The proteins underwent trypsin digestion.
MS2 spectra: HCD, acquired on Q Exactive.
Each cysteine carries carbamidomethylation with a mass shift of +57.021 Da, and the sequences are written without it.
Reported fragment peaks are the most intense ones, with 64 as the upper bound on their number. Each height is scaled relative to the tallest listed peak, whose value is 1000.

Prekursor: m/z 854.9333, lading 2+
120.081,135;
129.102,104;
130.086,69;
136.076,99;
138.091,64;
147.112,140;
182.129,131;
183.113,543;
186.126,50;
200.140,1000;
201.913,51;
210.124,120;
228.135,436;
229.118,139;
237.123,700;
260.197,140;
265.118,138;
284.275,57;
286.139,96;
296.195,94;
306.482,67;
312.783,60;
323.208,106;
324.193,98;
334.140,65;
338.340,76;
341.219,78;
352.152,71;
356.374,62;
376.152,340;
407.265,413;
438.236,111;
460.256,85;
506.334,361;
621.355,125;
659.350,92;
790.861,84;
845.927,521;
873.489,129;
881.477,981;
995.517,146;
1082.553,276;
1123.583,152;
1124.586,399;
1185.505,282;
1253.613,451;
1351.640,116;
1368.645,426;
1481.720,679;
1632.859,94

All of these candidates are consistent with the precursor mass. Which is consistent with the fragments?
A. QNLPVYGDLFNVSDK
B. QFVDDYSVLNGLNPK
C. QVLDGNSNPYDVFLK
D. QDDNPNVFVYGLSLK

C: QVLDGNSNPYDVFLK. Matched b and y ions stand at 1 for A, 2 for B, 13 for C and 2 for D.

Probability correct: 0.99
Peaks accounted for: y1 = 147.112, y2 = 260.197, y3 = 407.265, y4 = 506.334, y5 = 621.355, y7 = 881.477, y8 = 995.517, y9 = 1082.553, y11 = 1253.613, y12 = 1368.645, y13 = 1481.720, b2 = 228.135, b3 = 341.219, y1-H2O = 129.102, y1-NH3 = 130.086, b2-H2O = 210.124, b3-H2O = 323.208, b3-NH3 = 324.193, b4-H2O = 438.236, b11-H2O = 1185.505, a2 = 200.140, precursor-H2O(2+) = 845.927, internal LD = 229.118, internal LDG = 286.139, internal PYD = 376.152, F immonium = 120.081, Y immonium = 136.076